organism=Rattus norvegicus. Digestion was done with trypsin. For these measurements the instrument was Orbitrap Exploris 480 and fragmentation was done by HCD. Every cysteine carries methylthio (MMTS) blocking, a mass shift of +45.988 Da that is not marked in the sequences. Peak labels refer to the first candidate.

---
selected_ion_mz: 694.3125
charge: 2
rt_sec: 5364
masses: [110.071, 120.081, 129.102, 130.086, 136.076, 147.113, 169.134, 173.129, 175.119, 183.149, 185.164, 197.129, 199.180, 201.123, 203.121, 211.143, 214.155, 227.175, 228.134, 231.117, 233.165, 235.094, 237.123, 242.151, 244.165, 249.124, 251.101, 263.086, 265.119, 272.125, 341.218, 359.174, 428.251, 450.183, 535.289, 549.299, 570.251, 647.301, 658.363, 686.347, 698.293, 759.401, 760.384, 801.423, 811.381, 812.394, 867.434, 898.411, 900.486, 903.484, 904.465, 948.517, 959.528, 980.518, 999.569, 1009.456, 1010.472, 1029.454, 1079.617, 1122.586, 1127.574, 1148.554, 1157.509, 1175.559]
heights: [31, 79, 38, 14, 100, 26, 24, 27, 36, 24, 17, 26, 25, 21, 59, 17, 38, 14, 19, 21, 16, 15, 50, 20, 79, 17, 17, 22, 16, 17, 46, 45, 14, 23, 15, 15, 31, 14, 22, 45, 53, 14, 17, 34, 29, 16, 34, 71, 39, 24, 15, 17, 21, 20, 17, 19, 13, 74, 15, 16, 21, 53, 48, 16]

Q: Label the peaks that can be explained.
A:
y(1) 175.119
a(2) 203.121
b(2) 231.117
b(3) 359.174
y(5) 549.299
y(10)-H2O²⁺ 570.251
y(6) 698.293
y(7) 811.381
y(8) 898.411
y(9) 1029.454
y(10) 1157.509

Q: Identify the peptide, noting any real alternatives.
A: MVQMSICSSLSR - 99%

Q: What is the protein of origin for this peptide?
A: 3'(2'),5'-bisphosphate nucleotidase 1 (Bpnt1, Q9Z1N4), residues 53 to 64.

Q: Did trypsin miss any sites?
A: It has none.

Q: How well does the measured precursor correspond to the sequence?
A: The mass error is -1.7 ppm, as the calculated m/z is 694.3137.